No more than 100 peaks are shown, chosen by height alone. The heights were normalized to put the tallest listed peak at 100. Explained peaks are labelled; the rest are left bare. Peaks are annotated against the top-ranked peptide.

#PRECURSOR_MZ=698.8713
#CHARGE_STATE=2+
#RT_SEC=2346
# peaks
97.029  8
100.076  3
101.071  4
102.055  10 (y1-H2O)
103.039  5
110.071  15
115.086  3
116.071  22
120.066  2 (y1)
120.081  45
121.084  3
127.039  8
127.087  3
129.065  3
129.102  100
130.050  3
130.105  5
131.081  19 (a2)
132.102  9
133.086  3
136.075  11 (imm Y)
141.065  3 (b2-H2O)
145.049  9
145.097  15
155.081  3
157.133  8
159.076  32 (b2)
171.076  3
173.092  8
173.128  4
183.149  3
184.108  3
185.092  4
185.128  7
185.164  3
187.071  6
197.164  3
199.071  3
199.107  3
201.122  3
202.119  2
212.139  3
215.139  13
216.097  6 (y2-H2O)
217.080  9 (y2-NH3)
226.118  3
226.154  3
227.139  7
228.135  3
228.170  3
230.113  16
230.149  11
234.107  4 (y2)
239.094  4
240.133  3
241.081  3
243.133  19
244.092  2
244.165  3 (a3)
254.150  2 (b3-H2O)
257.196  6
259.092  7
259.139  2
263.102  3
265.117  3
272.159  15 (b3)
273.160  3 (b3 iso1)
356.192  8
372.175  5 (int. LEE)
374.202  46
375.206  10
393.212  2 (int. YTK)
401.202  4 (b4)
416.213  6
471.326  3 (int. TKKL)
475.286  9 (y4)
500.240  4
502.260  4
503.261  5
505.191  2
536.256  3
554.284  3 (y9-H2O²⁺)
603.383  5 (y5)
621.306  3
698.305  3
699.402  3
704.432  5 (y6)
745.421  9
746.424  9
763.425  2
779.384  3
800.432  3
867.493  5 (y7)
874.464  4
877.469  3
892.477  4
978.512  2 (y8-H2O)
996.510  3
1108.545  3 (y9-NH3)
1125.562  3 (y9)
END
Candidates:
1. SALEEYTKKLNT, 99%
Mods: none
Calculated monoisotopic mass: 1395.7246 Da
Explained intensity: 22%
Bonds covered: 9 of 11
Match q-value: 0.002
Protein match: Apolipoprotein A-I (APOA1, P02647)
Residues: 255-266
Species: Homo sapiens

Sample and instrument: The analysed material came from Homo sapiens. Sample conditions: material: urine; method: CE-MS/MS, Orbitrap Velos, positive mode, HCD. The peptides under study were measured in the absence of a protease digestion step.